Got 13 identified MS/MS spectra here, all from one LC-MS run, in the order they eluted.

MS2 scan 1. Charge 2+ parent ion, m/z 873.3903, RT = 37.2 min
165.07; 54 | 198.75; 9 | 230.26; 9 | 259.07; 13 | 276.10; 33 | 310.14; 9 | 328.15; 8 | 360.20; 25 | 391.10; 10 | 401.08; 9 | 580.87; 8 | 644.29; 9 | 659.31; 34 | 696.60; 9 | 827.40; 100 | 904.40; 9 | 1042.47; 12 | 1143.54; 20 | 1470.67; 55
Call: M(ox)QPTETSQPAPSDQGR
Conf.: 0.90
Error: -1.5 ppm
Measured neutral mass: 1744.766 Da
Order not fixed by the main ion series: M1-Q2, P3-E5, S7-Q8, P9-A10, P11-D13, Q14-R16
Peak annotations: y3 360.20, y6 659.31, y8 827.40, y10 1042.47, y11 1143.54, y14 1470.67, b2 276.10, b2-NH3 259.07, int(PTE-H2O) 310.14, int(PTE) 328.15

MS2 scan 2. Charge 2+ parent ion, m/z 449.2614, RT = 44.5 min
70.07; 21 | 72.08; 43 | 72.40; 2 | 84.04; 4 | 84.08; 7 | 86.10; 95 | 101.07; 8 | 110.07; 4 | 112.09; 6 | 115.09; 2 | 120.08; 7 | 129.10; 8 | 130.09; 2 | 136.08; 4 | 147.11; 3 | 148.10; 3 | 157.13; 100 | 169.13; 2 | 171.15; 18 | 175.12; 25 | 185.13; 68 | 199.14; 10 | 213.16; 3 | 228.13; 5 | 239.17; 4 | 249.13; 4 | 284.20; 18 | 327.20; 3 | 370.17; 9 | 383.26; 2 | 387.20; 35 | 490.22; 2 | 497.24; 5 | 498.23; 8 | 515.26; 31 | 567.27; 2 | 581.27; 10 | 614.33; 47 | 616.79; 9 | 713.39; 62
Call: AIVVQPDR
Conf.: 0.99
Error: +0.3 ppm
Measured neutral mass: 896.508 Da
Order not fixed by the main ion series: A1-I2, P6-D7
Peak annotations: y1 175.12, y3 387.20, y4 515.26, y5 614.33, y6 713.39, b2 185.13, b3 284.20, b4 383.26, y3-NH3 370.17, y4-H2O 497.24, y4-NH3 498.23, y4-H2O(2+) 249.13, a2 157.13, int(VV-CO) 171.15, int(VV) 199.14, int(IV) 213.16, int(VQ) 228.13, int(VVQ) 327.20, P immonium 70.07, V immonium 72.08, Q-NH3 immonium 84.04, L/I immonium 86.10, Q immonium 101.07, R-NH3 immonium 112.09

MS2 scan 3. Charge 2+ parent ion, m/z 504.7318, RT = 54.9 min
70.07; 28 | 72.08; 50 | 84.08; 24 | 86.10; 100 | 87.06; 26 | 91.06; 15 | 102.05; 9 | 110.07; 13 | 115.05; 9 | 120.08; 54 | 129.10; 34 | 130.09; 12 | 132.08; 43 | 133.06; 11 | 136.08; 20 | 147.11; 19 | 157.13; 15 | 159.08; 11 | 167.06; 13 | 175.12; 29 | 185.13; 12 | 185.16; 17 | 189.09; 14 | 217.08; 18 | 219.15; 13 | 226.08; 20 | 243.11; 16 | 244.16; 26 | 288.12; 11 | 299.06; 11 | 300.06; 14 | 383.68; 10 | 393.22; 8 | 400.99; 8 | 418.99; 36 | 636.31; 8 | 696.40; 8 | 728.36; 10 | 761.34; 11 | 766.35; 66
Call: NQPSMFER
Conf.: 0.90
Error: -0.4 ppm
Measured neutral mass: 1007.449 Da
Order not fixed by the main ion series: N1-Q2, P3-E7
Peak annotations: y1 175.12, y6 766.35, y6(2+) 383.68, b2 243.11, b2-NH3 226.08, a1 87.06, P immonium 70.07, E immonium 102.05, F immonium 120.08

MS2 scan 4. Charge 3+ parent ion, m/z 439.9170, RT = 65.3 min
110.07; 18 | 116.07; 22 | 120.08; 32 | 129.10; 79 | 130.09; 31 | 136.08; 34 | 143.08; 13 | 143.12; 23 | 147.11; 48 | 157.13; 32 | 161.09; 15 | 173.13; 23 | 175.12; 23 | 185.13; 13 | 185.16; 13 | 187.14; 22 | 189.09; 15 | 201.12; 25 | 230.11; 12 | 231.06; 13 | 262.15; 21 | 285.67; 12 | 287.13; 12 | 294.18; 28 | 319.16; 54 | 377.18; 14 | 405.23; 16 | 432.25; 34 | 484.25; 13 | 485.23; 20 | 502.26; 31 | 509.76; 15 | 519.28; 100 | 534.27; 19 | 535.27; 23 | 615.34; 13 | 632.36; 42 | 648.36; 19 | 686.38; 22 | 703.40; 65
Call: SKTQGIALSLGDK
Conf.: 0.99
Error: -0.6 ppm
Measured neutral mass: 1316.729 Da
Order not fixed by the main ion series: S1-G5, G11-D12
Peak annotations: y1 147.11, y3 319.16, y4 432.25, y5 519.28, y6 632.36, y7 703.40, b5 502.26, b6 615.34, b7 686.38, y1-H2O 129.10, y1-NH3 130.09, b5-H2O 484.25, b5-NH3 485.23, int(IA-CO) 157.13, int(LS-CO) 173.13, int(IA) 185.13, int(LS) 201.12, int(TQ) 230.11, int(TQG) 287.13

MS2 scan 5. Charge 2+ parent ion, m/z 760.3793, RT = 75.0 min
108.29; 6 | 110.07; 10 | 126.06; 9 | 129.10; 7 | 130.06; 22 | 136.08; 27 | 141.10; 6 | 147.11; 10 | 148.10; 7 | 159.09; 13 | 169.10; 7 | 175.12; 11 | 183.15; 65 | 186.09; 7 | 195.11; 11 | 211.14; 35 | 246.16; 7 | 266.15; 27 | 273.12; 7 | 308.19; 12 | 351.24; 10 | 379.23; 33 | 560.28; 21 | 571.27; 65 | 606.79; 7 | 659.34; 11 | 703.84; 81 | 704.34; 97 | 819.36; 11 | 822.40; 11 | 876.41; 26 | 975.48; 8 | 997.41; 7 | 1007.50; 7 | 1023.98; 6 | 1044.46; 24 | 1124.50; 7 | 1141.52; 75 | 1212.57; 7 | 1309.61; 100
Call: LPPAPPQSGSSYRY
Conf.: 0.90
Error: -1.7 ppm
Measured neutral mass: 1518.744 Da
Order not fixed by the main ion series: P5-Q7, S8-Y14
Peak annotations: y7 819.36, y10 1141.52, y10(2+) 571.27, y11 1212.57, y11(2+) 606.79, y12 1309.61, y13(2+) 703.84, b2 211.14, b3 308.19, b4 379.23, y10-NH3 1124.50, a2 183.15, a4 351.24, int(PA-CO) 141.10, int(PA) 169.10, int(PP) 195.11, int(PPA) 266.15, int(QSG) 273.12, Y immonium 136.08, y13(2+) M+1 704.34

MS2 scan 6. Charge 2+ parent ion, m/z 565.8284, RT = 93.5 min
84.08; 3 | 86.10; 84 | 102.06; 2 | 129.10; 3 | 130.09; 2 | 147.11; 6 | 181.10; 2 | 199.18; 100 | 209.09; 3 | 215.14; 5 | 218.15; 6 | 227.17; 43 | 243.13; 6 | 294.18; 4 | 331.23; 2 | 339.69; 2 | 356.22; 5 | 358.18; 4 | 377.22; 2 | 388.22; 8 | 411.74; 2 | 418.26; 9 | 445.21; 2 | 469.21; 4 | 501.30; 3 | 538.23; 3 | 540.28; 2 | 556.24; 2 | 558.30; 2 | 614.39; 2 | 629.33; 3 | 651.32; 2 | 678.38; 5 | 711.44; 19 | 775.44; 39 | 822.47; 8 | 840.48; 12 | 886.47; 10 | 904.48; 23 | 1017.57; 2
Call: LIEPLM(ox)SLAK
Conf.: 0.99
Error: +0.5 ppm
Measured neutral mass: 1129.642 Da
Order not fixed by the main ion series: L5-M6
Peak annotations: y1 147.11, y2 218.15, y3 331.23, y4 418.26, y6 678.38, y6(2+) 339.69, y7 775.44, y7(2+) 388.22, y8 904.48, y9 1017.57, b2 227.17, b3 356.22, y1-H2O 129.10, y1-NH3 130.09, y5-CH4SO 501.30, y6-CH4SO 614.39, y7-CH4SO 711.44, y8-CH4SO 840.48, y8-H2O 886.47, a2 199.18, int(IE-CO) 215.14, int(IE) 243.13, int(PLM(ox)) 358.18, int(PLM(ox)S) 445.21, int(PLM(ox)SL) 558.30, int(PLM(ox)SLA) 629.33, K-NH3 immonium 84.08, L/I immonium 86.10, E immonium 102.06

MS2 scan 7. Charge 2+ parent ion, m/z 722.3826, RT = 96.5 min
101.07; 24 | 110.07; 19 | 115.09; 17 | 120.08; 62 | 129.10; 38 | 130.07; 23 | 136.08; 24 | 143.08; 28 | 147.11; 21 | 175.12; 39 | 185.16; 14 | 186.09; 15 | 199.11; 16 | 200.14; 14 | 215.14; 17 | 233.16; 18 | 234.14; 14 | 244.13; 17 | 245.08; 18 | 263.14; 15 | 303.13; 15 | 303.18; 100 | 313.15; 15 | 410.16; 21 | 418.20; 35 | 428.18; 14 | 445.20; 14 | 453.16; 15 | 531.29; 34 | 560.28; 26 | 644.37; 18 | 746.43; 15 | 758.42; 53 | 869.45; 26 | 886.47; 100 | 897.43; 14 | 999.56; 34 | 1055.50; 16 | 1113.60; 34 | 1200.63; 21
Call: AATSNIQNLLDQR
Conf.: 0.99
Error: +2.0 ppm
Measured neutral mass: 1442.751 Da
Order not fixed by the main ion series: none
Peak annotations: y1 175.12, y2 303.18, y3 418.20, y4 531.29, y5 644.37, y6 758.42, y7 886.47, y8 999.56, y9 1113.60, y10 1200.63, b2 143.08, b3 244.13, b5 445.20, y7-NH3 869.45, b4-H2O 313.15, b5-NH3 428.18, a2 115.09, int(TSN) 303.13, Q immonium 101.07

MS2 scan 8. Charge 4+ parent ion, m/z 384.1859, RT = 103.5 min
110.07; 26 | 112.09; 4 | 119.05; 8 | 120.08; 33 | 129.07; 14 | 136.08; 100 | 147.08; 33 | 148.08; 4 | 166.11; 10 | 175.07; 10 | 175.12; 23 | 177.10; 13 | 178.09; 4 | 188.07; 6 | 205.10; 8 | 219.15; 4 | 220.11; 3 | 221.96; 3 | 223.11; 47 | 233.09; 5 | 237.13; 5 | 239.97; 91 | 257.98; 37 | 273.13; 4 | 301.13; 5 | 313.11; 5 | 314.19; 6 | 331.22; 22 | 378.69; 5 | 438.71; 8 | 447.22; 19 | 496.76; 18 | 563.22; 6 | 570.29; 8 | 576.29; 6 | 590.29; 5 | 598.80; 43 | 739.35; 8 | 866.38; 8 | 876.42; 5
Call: SSYGFVHYFDRR
Conf.: 0.99
Error: -1.0 ppm
Measured neutral mass: 1532.714 Da
Order not fixed by the main ion series: Y8-D10
Peak annotations: y1 175.12, y2 331.22, y2(2+) 166.11, y5(2+) 378.69, y6(2+) 447.22, y7(2+) 496.76, y8(2+) 570.29, y9(2+) 598.80, b2 175.07, y2-NH3 314.19, y4-NH3 576.29, y5-NH3 739.35, y6-NH3 876.42, y6-NH3(2+) 438.71, y9-NH3(2+) 590.29, a2 147.08, int(GF-CO) 177.10, int(GF) 205.10, int(VH) 237.13, int(HY-CO) 273.13, int(HY) 301.13, int(HYFD) 563.22, H immonium 110.07, R-NH3 immonium 112.09, F immonium 120.08, Y immonium 136.08

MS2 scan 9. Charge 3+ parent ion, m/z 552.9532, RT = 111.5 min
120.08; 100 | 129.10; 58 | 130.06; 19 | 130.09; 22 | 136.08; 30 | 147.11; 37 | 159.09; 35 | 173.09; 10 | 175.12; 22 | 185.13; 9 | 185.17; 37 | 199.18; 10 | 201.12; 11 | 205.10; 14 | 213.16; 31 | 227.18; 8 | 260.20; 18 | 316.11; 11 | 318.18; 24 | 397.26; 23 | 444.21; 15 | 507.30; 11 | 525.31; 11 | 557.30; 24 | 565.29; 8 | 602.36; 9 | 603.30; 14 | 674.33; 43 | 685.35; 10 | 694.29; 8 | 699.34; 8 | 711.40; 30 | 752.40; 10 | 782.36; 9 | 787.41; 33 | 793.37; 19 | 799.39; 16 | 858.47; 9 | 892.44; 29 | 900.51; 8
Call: KAEDLAGNFWQHLK
Conf.: 0.99
Error: -2.5 ppm
Measured neutral mass: 1655.838 Da
Order not fixed by the main ion series: K1-D4, A6-G7
Peak annotations: y1 147.11, y2 260.20, y3 397.26, y4 525.31, y5 711.40, y6 858.47, b4 444.21, b5 557.30, b7 685.35, b8 799.39, b12(2+) 699.34, y1-H2O 129.10, y1-NH3 130.09, y4-H2O 507.30, b8-NH3 782.36, int(LA) 185.13, int(AED) 316.11, int(WQHL) 565.29, F immonium 120.08, W immonium 159.09

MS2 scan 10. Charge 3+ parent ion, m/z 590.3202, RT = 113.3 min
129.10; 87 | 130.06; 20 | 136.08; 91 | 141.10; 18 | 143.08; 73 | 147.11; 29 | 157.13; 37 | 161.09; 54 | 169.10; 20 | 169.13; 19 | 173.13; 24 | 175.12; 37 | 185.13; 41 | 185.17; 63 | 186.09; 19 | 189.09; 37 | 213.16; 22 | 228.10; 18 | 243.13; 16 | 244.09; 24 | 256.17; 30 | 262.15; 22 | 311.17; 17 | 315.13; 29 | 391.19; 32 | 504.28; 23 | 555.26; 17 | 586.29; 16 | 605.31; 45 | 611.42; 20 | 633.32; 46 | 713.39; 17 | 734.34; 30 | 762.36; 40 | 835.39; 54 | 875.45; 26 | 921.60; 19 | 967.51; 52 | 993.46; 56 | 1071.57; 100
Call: AAANELKPVLEEIESR
Conf.: 0.99
Error: +1.2 ppm
Measured neutral mass: 1767.939 Da
Order not fixed by the main ion series: A3-K7, P8-V9
Peak annotations: y1 175.12, y2 262.15, y3 391.19, y4 504.28, y5 633.32, y6 762.36, y7 875.45, y9 1071.57, b2 143.08, int(ANE) 315.13

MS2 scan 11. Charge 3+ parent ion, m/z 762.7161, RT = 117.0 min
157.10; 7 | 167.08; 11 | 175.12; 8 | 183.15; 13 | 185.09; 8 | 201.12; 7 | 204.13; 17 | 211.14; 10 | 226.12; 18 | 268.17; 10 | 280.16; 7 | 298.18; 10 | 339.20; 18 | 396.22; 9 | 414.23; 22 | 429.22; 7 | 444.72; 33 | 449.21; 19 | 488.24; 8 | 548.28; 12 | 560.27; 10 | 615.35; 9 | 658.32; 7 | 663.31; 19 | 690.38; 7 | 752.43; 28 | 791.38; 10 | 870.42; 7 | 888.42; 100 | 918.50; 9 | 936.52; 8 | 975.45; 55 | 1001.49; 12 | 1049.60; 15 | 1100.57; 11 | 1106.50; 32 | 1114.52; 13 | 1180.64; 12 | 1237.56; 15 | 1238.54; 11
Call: GDKLPLGAPSLMMSPQDVNMGK
Conf.: 0.99
Error: +2.0 ppm
Measured neutral mass: 2285.126 Da
Order not fixed by the main ion series: G1-L4, P5-A8, P9-S10, N19-M20, G21-K22
Peak annotations: y2 204.13, y4 449.21, y5 548.28, y6 663.31, y7 791.38, y8 888.42, y8(2+) 444.72, y9 975.45, y9(2+) 488.24, y10 1106.50, b4 414.23, b8 752.43, b10 936.52, b11 1049.60, b12 1180.64, y8-H2O 870.42, b4-H2O 396.22, b10-H2O 918.50, int(PS-CO) 157.10, int(PS-H2O) 167.08, int(LP-CO) 183.15, int(PS) 185.09, int(SL) 201.12, int(LP) 211.14, int(PQ) 226.12, int(PLG) 268.17, int(PSL-H2O) 280.16, int(PSL) 298.18, int(PLGA) 339.20, int(PSLM) 429.22

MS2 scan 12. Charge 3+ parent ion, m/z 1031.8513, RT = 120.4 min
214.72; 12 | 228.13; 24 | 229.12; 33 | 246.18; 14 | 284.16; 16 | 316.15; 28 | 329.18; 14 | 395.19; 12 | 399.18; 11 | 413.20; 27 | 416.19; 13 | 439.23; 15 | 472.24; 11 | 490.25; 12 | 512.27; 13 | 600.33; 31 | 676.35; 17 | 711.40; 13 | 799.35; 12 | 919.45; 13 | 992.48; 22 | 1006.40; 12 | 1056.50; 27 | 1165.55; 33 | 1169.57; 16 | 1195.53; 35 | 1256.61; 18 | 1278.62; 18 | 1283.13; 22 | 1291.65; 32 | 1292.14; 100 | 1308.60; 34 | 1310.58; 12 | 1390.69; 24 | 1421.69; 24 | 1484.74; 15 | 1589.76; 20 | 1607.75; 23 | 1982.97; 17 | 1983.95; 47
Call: DLSPVPSSSLKPTWNLDSLHQDSVDEVK
Conf.: 0.90
Error: +0.6 ppm
Measured neutral mass: 3092.532 Da
Order not fixed by the main ion series: D1-L2, P6-K11, P12-N15, L16-D17, Q21-D22, S23-V24, D25-E26, V27-K28
Peak annotations: y2 246.18, y4 490.25, y6 676.35, y8 919.45, y9 1056.50, y10 1169.57, y11 1256.61, y13 1484.74, y17 1982.97, y23(2+) 1291.65, b2 229.12, b3 316.15, b4 413.20, b5 512.27, y4-H2O 472.24, y23-NH3(2+) 1283.13, b4-H2O 395.19, int(SPV) 284.16, int(PSSSLK) 600.33

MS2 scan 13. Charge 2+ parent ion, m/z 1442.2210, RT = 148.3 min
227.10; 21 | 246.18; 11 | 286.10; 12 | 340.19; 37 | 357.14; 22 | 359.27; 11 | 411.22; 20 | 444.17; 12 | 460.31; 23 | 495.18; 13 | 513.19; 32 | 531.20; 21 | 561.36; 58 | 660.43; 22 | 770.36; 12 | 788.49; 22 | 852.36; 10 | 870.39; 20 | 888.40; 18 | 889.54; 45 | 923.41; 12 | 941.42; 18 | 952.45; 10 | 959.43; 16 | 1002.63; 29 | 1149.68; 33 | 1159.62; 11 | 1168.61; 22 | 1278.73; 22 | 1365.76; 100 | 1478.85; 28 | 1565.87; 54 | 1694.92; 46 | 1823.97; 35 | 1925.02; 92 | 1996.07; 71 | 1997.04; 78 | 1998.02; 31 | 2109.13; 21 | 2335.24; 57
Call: ESSASSPELATEESISEFLTQVTTLVK
Conf.: 0.99
Error: -0.3 ppm
Measured neutral mass: 2882.427 Da
Order not fixed by the main ion series: E1-S6, P7-E8, V26-K27
Peak annotations: y2 246.18, y3 359.27, y4 460.31, y5 561.36, y6 660.43, y7 788.49, y8 889.54, y9 1002.63, y10 1149.68, y11 1278.73, y12 1365.76, y13 1478.85, y14 1565.87, y15 1694.92, y16 1823.97, y17 1925.02, y18 1996.07, y19 2109.13, y21 2335.24, b9 888.40, b10 959.43, y21-NH3(2+) 1159.62, b3-H2O 286.10, b4-H2O 357.14, b5-H2O 444.17, b6-H2O 531.20, b9-H2O 870.39, b10-H2O 941.42, int(PE) 227.10, int(PEL) 340.19, int(PELA) 411.22

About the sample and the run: The specimen is from Arabidopsis thaliana. The study asks which proteins are near the Arabidopsis FRIENDLY (FMT) protein during translation, using TurboID proximity labelling. Seedlings expressing Turbo-FMT or the Turbo-YFP control were labelled with biotin, with or without prior cycloheximide to block translation. Biotinylated proteins were purified and identified by LC-MS/MS. The sample: material: seedlings; time: 8 days growth, 6 h biotin labelling; medium: liquid medium; extract: streptavidin-purified biotinylated proteins, on-bead trypsin digest. The peptides come from proteins digested with trypsin. The instrument used was Q Exactive Plus.